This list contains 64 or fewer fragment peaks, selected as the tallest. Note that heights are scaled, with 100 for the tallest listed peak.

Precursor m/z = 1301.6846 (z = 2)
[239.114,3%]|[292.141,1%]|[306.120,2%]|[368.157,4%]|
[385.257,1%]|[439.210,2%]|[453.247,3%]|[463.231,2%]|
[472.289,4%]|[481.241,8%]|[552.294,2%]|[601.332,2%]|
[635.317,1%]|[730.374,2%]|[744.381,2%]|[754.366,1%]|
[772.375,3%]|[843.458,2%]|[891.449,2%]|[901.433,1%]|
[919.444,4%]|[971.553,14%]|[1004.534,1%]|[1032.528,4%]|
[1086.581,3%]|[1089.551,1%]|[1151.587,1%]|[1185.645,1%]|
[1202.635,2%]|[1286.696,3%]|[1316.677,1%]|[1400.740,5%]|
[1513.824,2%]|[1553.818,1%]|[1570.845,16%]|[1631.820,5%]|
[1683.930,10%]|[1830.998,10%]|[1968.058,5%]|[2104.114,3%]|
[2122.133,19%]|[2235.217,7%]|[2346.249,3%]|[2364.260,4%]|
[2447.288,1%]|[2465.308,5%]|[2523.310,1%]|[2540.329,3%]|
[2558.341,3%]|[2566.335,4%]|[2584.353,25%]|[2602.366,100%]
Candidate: HTELPGHFIGLNTVDKLEESPLR (99%)
Modified residues: none | Chemical formula: C116H184N32O36 | Matched intensity: 88% | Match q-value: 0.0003 | Protein: Acetyl-CoA carboxylase (ACC1, Q00955) | Protein's organism: Saccharomyces cerevisiae | Order taken from the database: P5-G6, P21-R23
Interpreted peaks:
239.11,b(2)
292.14,internal-PGH
368.16,b(3)
385.26,y(3)
439.21,internal-PGHF
453.25,a(4)
463.23,b(4)-H2O
472.29,y(4)
481.24,b(4)
552.29,internal-PGHFI
601.33,y(5)
635.32,b(6)
730.37,y(6)
744.38,a(7)
754.37,b(7)-H2O
772.38,b(7)
843.46,y(7)
891.45,a(8)
901.43,b(8)-H2O
919.44,b(8)
971.55,y(8)
1004.53,y(18)-NH3++
1032.53,b(9)
1086.58,y(9)
1089.55,b(10)
1185.65,y(10)
1202.64,b(11)
1286.70,y(11)
1316.68,b(12)
1400.74,y(12)
1513.82,y(13)
1553.82,y(14)-NH3
1570.85,y(14)
1631.82,b(15)
1683.93,y(15)
1831.00,y(16)
1968.06,y(17)
2104.11,y(19)-H2O
2122.13,y(19)
2235.22,y(20)
2346.25,y(21)-H2O
2364.26,y(21)
2447.29,y(22)-H2O
2465.31,y(22)
2602.37,precursor

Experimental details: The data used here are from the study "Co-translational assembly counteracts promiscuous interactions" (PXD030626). The sample analysed here came from Saccharomyces cerevisiae. Sample conditions: material: affinity pull-down eluate. The proteins were cleaved with trypsin. Instrument of acquisition: Orbitrap Fusion Lumos. Processing: isotope clusters collapsed and converted to charge 1; other peaks left as measured.